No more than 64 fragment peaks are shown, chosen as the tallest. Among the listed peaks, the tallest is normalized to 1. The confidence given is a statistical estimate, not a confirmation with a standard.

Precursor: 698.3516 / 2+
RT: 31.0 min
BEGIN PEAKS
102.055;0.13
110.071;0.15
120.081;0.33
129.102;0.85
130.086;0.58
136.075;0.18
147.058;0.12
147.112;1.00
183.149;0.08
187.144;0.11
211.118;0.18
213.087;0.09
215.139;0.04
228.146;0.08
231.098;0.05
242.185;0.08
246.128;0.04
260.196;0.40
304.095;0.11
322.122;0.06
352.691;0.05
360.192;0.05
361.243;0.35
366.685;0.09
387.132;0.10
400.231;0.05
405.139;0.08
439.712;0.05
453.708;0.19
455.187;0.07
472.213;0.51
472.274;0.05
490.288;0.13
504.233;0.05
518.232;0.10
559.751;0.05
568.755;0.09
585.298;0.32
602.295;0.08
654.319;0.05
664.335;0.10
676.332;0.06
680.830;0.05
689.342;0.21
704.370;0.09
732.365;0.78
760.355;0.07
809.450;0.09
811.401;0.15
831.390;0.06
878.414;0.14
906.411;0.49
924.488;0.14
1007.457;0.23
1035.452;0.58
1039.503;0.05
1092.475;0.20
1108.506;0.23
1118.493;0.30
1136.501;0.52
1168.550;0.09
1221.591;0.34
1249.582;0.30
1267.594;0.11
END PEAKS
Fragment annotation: nothing assigned
Top hit: no confident match

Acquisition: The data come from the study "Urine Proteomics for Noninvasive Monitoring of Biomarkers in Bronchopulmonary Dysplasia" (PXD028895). Biological source: Homo sapiens. The sample: material: urine; time: within 72 hours of birth; extract: MStern Blotting tryptic digest. The digest was prepared with trypsin. Data were collected with HCD fragmentation on Q Exactive.